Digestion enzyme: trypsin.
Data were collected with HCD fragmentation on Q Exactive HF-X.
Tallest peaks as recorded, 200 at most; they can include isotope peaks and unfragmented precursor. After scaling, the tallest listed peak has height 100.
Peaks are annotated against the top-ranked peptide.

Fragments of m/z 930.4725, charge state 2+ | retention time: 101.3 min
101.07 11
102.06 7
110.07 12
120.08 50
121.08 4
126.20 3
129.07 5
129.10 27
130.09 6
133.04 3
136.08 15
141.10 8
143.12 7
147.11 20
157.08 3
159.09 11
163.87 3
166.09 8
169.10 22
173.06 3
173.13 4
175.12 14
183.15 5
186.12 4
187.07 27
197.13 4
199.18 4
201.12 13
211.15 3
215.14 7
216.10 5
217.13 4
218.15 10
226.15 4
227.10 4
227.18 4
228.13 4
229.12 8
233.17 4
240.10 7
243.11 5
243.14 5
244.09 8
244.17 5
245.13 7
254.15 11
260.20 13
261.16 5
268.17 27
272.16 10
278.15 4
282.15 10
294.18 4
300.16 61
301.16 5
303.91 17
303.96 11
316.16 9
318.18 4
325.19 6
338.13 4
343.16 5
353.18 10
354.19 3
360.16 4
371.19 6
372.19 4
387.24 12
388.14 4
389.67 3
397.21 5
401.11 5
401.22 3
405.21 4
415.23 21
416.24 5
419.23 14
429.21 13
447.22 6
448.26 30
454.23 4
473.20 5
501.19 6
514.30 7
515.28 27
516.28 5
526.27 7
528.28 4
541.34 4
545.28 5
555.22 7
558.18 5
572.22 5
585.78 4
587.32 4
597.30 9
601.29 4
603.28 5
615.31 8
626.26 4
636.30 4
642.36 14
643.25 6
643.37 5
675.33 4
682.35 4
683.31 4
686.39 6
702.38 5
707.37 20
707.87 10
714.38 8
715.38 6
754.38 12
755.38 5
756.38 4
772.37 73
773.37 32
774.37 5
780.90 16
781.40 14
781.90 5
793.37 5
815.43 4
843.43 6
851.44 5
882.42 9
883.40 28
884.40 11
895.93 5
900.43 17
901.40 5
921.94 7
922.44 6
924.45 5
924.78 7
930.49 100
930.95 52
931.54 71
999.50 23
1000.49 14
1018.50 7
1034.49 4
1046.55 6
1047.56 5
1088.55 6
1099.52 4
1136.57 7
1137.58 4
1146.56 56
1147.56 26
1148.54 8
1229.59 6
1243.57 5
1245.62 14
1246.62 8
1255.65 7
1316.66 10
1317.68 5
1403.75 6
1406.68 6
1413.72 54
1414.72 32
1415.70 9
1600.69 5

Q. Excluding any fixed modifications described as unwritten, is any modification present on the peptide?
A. Yes, the peptide has carbamidomethylation on C12.

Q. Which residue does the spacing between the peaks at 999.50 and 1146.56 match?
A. The separation is 147.06, consistent with phenylalanine (F) at residue mass 147.07.

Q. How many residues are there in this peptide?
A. 17 amino acid residues.

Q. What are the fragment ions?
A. 772.37 is y7 | 300.16 is b3 | 1146.56 is y10 | 1413.72 is y13 | 120.08 is F immonium | 1414.72 is y13+i | 773.37 is y7+i | 883.40 is y8-17 | 187.07 is b2 | 515.28 is y5 | 129.10 is y1-18 | 268.17 is PAV internal | 1147.56 is y10+i | 999.50 is y9 | 169.10 is PA internal | 415.23 is GIFP internal | 707.37 is y13(2+) | 147.11 is y1 | 900.43 is y8 | 780.90 is y14(2+) | 642.36 is PAVFVQ internal | 419.23 is a4 | 781.40 is y14(2+)+i | 201.12 is y2-17 | 429.21 is b4-18 | 101.07 is Q immonium | 884.40 is y8-17+i | 218.15 is y2 | 272.16 is a3 | 1316.66 is y12 | 707.87 is y13(2+)+i | 282.15 is b3-18 | 597.30 is b6-18 | 882.42 is y8-18 | 316.16 is FPA internal | 141.10 is PA-28 internal | 714.38 is b7 | 615.31 is b6 | 245.13 is FP internal | 555.22 is PC(cam)PAE internal | 514.30 is PAVFV internal | 526.27 is b5-18 | 102.06 is a1 | 130.09 is y1-17 | 715.38 is b7+i | 325.19 is VQP internal | 447.22 is b4 | 686.39 is a7 | 516.28 is y5+i | 261.16 is IF internal | 301.16 is b3+i | 416.24 is GIFP internal+i | 774.37 is y7+2i | 643.37 is PAVFVQ internal+i | 781.90 is y14(2+)+2i | 318.18 is GIF internal | 587.32 is a6 | 233.17 is IF-28 internal | 626.26 is PC(cam)PAEA internal | 217.13 is FP-28 internal | 121.08 is F immonium+i | 228.13 is VQ internal | 133.04 is C(cam) immonium

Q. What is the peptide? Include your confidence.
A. EGIFPAVFVQPC(cam)PAEAK (confidence 99%)